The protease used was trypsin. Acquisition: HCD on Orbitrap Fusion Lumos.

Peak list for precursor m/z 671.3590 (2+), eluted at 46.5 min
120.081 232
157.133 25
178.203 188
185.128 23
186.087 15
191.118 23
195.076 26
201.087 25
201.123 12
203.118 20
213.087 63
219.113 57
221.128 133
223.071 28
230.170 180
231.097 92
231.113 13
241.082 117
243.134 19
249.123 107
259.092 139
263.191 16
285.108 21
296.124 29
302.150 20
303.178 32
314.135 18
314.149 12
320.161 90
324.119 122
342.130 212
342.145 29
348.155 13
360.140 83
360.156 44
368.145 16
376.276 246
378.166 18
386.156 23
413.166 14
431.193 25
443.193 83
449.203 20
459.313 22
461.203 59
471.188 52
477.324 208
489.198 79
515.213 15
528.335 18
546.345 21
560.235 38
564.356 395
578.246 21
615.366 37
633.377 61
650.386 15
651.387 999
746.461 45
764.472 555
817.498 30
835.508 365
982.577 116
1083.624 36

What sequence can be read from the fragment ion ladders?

Neutral mass 1340.703 Da (precursor m/z 671.3590, 2+).

In the y series, reading runs from the C-terminus and begins at water plus a proton (19.018):
y1 376.276: +357.258 = K(+229.16)
y2 477.324: +101.048 = T
y3 564.356: +87.032 = S
y4 651.387: +87.031 = S
y5 764.472: +113.085 = L/I
y6 835.508: +71.036 = A
y7 982.577: +147.069 = F
y8 1083.624: +101.047 = T
What remains between the final y ion and the whole peptide (MH+)? 258.09 = tentatively E + E

Stepping through the b ions from the N-terminus, beginning from a proton (1.007):
b2 259.092: +258.085 = tentatively E + E
b3 360.140: +101.048 = T
b5 578.246: +218.106 = a gap that may be A + F (this step gives no order)

Partial sequence: [gap 258.085]TFALSSTK[TMT6plex]. Any L could be I.

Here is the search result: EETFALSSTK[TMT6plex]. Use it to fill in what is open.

The gap of 258.085 is EE, calculated 258.085.
Calculated mass 1340.703 Da; observed 1340.703 Da.

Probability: 99%
Peak annotations: y1 376.276 | y2 477.324 | y3 564.356 | y4 651.387 | y5 764.472 | y6 835.508 | y7 982.577 | y8 1083.624 | b2 259.092 | b3 360.140 | b5 578.246 | y2-H2O 459.313 | y3-H2O 546.345 | y4-H2O 633.377 | y5-H2O 746.461 | y6-H2O 817.498 | b2-H2O 241.082 | b3-H2O 342.130 | b4-H2O 489.198 | b5-H2O 560.235 | a2 231.097 | int. AL-CO 157.133 | int. AL 185.128 | int. FA-CO 191.118 | int. LS 201.123 | int. FA 219.113 | int. TF-CO 221.128 | int. TF-H2O 231.113 | int. TF 249.123 | int. TFA-H2O 302.150 | int. TFA 320.161 | int. ETF-H2O 360.156 | int. ETF 378.166 | int. ETFA 449.203 | F immonium 120.081 | intact tag 230.170